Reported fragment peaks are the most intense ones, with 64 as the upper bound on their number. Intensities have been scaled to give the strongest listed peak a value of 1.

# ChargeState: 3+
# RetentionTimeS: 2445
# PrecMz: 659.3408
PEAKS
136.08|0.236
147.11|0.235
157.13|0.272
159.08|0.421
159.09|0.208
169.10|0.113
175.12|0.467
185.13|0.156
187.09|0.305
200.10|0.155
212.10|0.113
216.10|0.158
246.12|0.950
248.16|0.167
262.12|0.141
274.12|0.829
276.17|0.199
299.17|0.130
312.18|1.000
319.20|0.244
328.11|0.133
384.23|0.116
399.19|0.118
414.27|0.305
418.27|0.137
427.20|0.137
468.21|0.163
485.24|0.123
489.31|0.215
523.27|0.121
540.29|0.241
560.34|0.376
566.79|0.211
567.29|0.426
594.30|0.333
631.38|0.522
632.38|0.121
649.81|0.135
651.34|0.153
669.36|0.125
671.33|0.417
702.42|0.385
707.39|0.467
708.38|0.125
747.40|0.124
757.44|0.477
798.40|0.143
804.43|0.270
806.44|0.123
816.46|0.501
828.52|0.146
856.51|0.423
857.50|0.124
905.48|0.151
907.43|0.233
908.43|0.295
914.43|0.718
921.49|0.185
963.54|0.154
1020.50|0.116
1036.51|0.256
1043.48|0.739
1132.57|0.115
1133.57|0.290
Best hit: QAVE(cam)IAETNFNAAAAVATK
Match probability: 75%
Observed mass: 1975.001 Da
Fragment annotation: 147.11 (y1); 200.10 (b2); 248.16 (y2); 299.17 (b3); 319.20 (y3); 418.27 (y4); 468.21 (b4-NH3); 485.24 (b4); 489.31 (y5); 560.34 (y6); 631.38 (y7); 651.34 (b6-H2O); 669.36 (b6); 702.42 (y8); 798.40 (b7); 816.46 (y9); 963.54 (y10)

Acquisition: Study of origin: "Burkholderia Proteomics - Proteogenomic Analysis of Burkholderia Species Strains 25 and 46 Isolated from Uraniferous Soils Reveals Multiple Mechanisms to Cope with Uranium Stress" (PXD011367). Sample source (organism): Burkholderia sp. H5.7(2011). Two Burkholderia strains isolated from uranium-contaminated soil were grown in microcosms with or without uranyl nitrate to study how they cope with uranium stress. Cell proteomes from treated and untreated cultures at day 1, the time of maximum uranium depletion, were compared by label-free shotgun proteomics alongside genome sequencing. Experimental condition: strain: SRS-46; genome: SAMN08567954; material: cells; treatment: uranyl nitrate; dose: 1000 µM uranium; time: 1 day; medium: 4 M medium with 0.04% yeast extract. Digestion enzyme: trypsin. Note that the instrument was Q Exactive.